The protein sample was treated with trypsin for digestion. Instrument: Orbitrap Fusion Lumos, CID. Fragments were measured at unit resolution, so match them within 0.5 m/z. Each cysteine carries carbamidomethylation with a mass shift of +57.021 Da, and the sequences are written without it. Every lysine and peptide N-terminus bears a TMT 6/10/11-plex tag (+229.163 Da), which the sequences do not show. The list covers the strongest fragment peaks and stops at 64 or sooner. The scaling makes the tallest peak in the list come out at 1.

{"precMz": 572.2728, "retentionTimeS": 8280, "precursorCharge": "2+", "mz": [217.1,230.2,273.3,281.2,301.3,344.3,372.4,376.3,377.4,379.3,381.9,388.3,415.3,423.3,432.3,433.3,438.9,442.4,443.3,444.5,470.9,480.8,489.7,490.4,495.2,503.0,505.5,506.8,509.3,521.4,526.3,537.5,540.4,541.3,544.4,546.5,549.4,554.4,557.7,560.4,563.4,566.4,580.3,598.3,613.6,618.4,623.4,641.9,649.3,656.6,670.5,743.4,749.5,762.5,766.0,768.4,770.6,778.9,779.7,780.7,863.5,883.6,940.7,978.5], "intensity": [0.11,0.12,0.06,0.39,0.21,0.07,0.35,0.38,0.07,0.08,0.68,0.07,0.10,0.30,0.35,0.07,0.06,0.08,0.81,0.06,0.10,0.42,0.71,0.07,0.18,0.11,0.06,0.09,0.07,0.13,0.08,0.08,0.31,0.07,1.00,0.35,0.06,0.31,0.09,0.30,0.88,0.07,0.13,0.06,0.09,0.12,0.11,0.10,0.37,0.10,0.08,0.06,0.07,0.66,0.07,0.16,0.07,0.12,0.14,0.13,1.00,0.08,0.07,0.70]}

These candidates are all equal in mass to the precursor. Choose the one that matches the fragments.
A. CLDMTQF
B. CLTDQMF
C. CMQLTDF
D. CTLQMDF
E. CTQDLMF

Choose C, CMQLTDF. Totals of matched b and y ions: 5 for A, 3 for B, 9 for C, 4 for D and 1 for E.

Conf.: strong, 95%
Explained peaks:
  281.2 y2
  495.2 y4
  521.4 b2
  563.4 precursor-H2O 2+
  623.4 y5
  649.3 b3
  762.5 b4
  863.5 b5
  978.5 b6